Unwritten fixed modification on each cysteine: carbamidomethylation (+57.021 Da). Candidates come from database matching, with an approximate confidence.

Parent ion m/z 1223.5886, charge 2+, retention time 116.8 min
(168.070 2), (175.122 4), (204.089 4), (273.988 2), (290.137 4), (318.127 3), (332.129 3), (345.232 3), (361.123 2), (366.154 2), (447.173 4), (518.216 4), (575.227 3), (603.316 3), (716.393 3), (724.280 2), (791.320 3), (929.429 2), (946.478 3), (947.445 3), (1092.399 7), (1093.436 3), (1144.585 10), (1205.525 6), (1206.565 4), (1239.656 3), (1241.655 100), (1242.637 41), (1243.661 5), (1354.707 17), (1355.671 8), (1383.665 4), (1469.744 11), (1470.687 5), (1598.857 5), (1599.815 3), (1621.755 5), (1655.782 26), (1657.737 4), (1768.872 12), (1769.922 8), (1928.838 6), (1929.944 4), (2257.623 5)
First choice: WMEACLGEDLPPTTELEEGLR
Est. probability: 0.99
Calculated monoisotopic mass: 2445.1192 Da
Error: +17.7 ppm
Explained intensity: 60%
Backbone bonds with an ion: 13 of 20
Protein: Ras GTPase-activating-like protein IQGAP1 (IQGAP1, P46940)
Protein positions: 53-73
Precursor neutral mass: 2445.163 Da
Interpreted peaks:
* 175.122 = y1
* 290.137 = a2
* 318.127 = b2
* 332.129 = internal MEA
* 447.173 = b3
* 518.216 = b4
* 603.316 = y5
* 716.393 = y6
* 791.320 = b6
* 946.478 = y8
* 1092.399 = b9
* 1144.585 = y10
* 1241.655 = y11
* 1354.707 = y12
* 1469.744 = y13
* 1655.782 = y15
* 1768.872 = y16

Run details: The sample was sourced from Homo sapiens. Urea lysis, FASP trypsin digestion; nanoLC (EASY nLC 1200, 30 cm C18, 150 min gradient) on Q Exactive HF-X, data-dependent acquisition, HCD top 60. Sample details: strain: HK-2; material: cells; treatment: sodium oxalate. Cleaved with trypsin. Fragmentation was carried out by HCD.